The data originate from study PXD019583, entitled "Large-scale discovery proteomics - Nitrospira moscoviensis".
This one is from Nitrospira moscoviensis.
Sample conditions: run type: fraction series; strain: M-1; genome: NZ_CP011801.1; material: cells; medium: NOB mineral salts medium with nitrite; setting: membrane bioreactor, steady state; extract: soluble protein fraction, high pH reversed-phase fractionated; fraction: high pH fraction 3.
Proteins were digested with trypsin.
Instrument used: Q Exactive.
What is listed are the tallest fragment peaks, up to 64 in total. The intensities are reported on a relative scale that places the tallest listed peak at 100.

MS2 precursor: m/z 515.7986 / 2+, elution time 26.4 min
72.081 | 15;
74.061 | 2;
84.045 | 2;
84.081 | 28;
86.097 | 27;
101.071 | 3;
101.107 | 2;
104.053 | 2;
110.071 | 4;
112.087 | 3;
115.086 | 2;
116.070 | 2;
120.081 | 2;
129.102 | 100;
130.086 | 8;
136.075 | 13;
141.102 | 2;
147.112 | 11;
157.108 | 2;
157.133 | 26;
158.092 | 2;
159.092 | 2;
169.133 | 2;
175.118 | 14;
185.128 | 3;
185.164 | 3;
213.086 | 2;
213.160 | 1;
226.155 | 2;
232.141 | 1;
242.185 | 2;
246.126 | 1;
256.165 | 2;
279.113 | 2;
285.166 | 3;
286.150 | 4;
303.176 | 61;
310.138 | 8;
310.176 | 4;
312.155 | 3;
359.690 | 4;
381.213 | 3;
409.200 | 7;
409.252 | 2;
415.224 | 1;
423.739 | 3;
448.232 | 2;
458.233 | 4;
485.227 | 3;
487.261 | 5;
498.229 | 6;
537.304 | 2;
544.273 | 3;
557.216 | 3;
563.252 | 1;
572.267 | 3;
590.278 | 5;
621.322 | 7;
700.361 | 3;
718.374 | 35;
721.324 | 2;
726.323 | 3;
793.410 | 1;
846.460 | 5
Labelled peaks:
mz,ion
147.112,y1
310.176,y2
621.322,y5
718.374,y6
359.690,y6(2+)
846.460,y7
423.739,y7(2+)
185.128,b2
129.102,y1-H2O
130.086,y1-NH3
700.361,y6-H2O
415.224,y7-NH3(2+)
157.133,a2
310.138,internal PPD
312.155,internal PDV
572.267,internal PPDVY
72.081,immonium V
84.081,immonium K-NH3
86.097,immonium L/I
101.107,immonium K
136.075,immonium Y
Shortlist:
#1 AIKPPDVYK [0.99]
Chemical formula: C49H79N11O13
Calculated monoisotopic mass: 1029.5859 Da
Precursor mass error: -3.1 ppm
Matched intensity: 63%
Bonds covered: 5 of 8
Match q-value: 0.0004
Protein match: Large ribosomal subunit protein uL6 (rplF, A0A0K2G9V7)
Organism: Nitrospira moscoviensis
Measured neutral mass: 1029.583 Da
Residues whose order the peaks leave open: A1-I2, P5-V7